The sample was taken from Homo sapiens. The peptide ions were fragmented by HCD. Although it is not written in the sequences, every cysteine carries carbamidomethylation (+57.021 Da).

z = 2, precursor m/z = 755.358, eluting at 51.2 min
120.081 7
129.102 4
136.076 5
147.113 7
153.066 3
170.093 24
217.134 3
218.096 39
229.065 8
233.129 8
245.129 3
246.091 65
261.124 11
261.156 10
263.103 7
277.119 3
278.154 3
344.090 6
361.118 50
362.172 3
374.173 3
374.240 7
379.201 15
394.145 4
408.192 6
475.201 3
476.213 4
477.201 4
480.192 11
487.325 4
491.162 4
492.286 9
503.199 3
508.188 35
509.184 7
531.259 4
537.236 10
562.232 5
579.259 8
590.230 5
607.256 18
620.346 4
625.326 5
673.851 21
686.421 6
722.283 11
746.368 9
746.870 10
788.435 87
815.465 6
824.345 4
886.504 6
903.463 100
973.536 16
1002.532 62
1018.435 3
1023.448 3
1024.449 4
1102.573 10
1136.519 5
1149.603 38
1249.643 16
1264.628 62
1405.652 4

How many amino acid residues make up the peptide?
Length: 13 residues.

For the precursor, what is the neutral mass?
A neutral mass of 1508.701 Da follows from (m/z − 1.00728) × 2.

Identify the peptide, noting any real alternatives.
1. NMDFVDPAQITMK: secure

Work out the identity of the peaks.
y1	147.11
y2	278.15
y3	379.20
y4	492.29
y5	620.35
y7	788.44
y8	903.46
y9	1002.53
y10	1149.60
y11	1264.63
b2	246.09
b3	361.12
b4	508.19
b5	607.26
b6	722.28
b9	1018.44
y1-H2O	129.10
y2-NH3	261.12
y3-NH3	362.17
b2-NH3	229.07
b3-NH3	344.09
b4-NH3	491.16
b5-NH3	590.23
a2	218.10
a4	480.19
a5	579.26
int DF	263.10
int MDF	394.15
int DFVD	477.20
F immonium	120.08
Probably mixed in: YPFESAEAQLLNK (2+, m/z 755.39): y2 261.16, y3 374.24, b3 408.19, y4 487.33, b4 537.24, y6 686.42, y7 815.47, b7 824.35, y8 886.50, y9 973.54, b9 1023.45, y10 1102.57, y11 1249.64